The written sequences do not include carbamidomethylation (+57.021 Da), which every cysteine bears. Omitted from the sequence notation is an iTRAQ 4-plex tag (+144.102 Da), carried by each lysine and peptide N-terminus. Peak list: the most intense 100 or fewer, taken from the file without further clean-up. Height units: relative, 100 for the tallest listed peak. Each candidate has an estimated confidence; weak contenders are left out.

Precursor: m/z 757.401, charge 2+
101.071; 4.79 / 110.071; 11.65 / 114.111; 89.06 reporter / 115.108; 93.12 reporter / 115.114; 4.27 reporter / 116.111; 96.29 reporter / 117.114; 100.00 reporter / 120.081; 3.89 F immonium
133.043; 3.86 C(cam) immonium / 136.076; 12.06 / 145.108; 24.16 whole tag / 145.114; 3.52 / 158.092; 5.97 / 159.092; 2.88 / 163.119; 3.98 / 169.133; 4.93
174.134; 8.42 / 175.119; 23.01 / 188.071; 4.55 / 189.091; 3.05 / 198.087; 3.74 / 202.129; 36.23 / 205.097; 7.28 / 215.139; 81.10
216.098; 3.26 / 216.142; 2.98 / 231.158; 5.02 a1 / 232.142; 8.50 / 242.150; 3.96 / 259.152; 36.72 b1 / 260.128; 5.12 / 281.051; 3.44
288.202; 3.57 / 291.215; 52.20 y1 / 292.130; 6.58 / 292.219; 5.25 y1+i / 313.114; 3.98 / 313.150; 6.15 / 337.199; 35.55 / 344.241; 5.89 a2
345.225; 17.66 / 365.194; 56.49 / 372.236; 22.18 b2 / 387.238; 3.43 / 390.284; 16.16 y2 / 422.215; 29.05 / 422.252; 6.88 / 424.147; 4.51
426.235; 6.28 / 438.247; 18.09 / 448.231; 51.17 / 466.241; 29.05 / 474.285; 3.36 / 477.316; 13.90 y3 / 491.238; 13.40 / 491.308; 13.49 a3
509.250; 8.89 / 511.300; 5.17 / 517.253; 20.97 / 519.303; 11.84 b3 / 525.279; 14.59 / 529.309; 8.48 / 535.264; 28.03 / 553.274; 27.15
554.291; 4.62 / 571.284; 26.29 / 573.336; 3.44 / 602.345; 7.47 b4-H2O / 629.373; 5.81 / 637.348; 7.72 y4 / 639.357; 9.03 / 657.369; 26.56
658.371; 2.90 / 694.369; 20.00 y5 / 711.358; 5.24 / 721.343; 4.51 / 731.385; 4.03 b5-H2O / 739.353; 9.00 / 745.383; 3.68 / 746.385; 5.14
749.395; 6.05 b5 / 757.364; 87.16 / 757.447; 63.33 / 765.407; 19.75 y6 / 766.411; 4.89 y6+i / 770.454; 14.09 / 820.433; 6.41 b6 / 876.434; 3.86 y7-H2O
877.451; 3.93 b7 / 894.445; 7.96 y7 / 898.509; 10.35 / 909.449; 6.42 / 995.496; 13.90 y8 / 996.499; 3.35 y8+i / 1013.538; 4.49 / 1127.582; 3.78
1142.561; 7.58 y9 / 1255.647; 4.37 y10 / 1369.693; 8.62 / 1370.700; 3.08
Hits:
* NLFTEAGCSVK 99%
Calculated mass: 1512.7850 Da
Matched intensity: 43%
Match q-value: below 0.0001
Taxon: Mus musculus
Precursor neutral mass: 1512.787 Da
Order not shown by the fragments: none

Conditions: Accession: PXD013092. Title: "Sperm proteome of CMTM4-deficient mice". Source organism: Mus musculus. Digestion was done with trypsin. MS/MS acquired on Q Exactive.